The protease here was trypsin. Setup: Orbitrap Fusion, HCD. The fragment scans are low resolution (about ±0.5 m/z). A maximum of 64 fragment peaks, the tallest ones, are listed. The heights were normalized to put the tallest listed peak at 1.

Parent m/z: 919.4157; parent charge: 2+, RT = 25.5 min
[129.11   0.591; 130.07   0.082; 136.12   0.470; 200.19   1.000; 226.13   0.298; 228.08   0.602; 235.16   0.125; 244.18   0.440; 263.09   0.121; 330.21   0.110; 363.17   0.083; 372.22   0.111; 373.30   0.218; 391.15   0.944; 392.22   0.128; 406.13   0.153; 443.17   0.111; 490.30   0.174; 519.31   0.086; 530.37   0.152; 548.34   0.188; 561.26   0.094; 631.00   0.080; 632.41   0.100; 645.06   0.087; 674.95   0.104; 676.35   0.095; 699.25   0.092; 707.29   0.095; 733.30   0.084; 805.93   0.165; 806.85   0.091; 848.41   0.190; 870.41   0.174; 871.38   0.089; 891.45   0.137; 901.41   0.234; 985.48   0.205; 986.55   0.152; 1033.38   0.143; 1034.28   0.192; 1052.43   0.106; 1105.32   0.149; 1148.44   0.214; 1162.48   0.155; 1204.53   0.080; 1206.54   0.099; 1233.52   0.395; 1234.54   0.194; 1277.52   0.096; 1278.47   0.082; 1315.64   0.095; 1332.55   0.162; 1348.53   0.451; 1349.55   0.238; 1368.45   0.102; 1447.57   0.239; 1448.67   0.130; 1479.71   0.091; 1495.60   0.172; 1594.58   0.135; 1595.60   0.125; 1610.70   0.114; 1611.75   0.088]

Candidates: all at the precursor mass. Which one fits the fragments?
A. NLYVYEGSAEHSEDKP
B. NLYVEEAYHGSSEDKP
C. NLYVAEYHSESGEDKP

C, peptide NLYVAEYHSESGEDKP. Matching b and y ions: 12 for A, 12 for B and 18 for C.

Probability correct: 0.99
Assigned peaks:
imm Y: 136.12
a2: 200.19
y2-18: 226.13
b2: 228.08
y2: 244.18
a3: 363.17
b3: 391.15
b3 isotope: 392.22
b4: 490.30
b5: 561.26
y12^2: 674.95
y14^2: 805.93
y8: 848.41
y9: 985.48
y9 isotope: 986.55
y10: 1148.44
b10: 1206.54
y11: 1277.52
y11 isotope: 1278.47
b12-18: 1332.55
y12: 1348.53
y12 isotope: 1349.55
y13: 1447.57
y13 isotope: 1448.67
b13: 1479.71
b14: 1594.58
b14 isotope: 1595.60
y14: 1610.70
y14 isotope: 1611.75